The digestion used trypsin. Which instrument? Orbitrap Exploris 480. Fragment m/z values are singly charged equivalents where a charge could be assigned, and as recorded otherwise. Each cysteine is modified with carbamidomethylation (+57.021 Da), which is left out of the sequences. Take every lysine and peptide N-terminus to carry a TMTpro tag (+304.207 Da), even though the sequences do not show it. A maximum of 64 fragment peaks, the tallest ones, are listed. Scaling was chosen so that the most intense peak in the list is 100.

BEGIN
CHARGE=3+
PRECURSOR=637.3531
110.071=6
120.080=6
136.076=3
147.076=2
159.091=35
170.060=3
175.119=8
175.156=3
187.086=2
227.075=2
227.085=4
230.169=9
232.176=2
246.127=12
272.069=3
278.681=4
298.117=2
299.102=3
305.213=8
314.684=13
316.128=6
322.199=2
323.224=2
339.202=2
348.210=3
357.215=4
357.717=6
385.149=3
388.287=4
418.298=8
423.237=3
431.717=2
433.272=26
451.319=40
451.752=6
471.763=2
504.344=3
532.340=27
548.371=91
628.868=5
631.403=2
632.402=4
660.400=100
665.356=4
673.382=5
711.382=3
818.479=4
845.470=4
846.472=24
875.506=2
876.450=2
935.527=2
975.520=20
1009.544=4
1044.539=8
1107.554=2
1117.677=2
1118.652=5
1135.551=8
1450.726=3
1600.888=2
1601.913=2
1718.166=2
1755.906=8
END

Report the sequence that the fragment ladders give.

The 3+ precursor at m/z 637.3531 corresponds to a neutral mass of 1909.037 Da.

The y ladder begins at 19.018 (water plus a proton) and is read from the C-terminus:
y1 451.319: +432.301 = K(+304.21)
y2 548.371: +97.052 = P
y? 935.527: +387.156 = a gap that this step does not resolve
Beyond the last y ion, up to the whole peptide (MH+): 974.52 = a gap that this step does not resolve

b-ion ladder, read starting at the N-terminus, from a single proton (1.007):
b1 433.272: +432.265 = Q with the terminal +304.21
b2 532.340: +99.068 = V
b3 660.400: +128.060 = Q
b4 846.472: +186.072 = W
b5 975.520: +129.048 = E
b6 1135.551: +160.031 = C(+57.02)

b 1135.551 plus y 548.371 differs from the neutral mass plus two protons by 227.13 = a gap (could be A + R, or L/I + N, or Q + V, in either order)

Partial sequence: QVQWEC[gap 227.13]PK.

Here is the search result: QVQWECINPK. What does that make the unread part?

IN weighs 227.127, for the gap of 227.13.
The peptide's calculated mass is 1909.038 Da.

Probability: 99%
Marked peaks: 451.319 is y1, 548.371 is y2, 935.527 is y5, 433.272 is b1, 532.340 is b2, 660.400 is b3, 846.472 is b4, 975.520 is b5, 1135.551 is b6, 504.344 is a2, 632.402 is a3, 818.479 is a4, 1107.554 is a6, 298.117 is int WE-H2O, 316.128 is int WE, 159.091 is imm W, 305.213 is cleaved tag